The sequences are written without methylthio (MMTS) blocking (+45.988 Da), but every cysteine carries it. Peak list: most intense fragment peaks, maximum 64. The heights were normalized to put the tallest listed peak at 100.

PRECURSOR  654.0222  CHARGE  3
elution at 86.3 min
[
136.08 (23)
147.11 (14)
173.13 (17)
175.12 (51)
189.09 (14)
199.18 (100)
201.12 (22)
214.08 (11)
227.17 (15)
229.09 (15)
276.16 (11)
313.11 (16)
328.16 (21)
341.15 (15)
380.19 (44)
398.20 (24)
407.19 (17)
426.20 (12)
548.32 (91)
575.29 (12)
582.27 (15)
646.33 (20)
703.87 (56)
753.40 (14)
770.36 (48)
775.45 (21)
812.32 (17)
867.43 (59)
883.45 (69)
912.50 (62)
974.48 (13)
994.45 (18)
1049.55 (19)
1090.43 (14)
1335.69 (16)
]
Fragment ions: a2+ at 199.18, y4+ at 548.32, y7+ at 912.50, y15++ at 867.43, y12++ at 703.87, y1+ at 175.12, imm(Y) at 136.08, int(NNV) at 328.16, y6+ at 775.45, y8+ at 1049.55, y11+ at 1335.69, int(NN) at 229.09, b2+ at 227.17, y13++ at 753.40
Candidate: LINNVASQAHHNIPYLR
Match confidence: high, 99%
PTMs: none; Formula: C87H138N28O24; Calculated monoisotopic mass: 1959.0439 Da; Error: +0.5 ppm; Intensity explained: 56%; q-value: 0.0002; Source protein: Nuclear protein STH1/NPS1 (STH1, P32597); Residues: 261-277; Taxon: Saccharomyces cerevisiae; Measured neutral mass: 1959.045 Da

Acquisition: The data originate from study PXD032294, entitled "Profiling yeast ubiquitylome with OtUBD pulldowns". Organism: Saccharomyces cerevisiae. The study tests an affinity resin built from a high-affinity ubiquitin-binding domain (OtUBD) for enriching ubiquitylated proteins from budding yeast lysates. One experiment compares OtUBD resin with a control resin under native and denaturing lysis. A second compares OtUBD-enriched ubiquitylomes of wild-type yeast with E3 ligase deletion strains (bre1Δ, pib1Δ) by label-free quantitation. Digestion was done with trypsin. Which instrument? Q Exactive.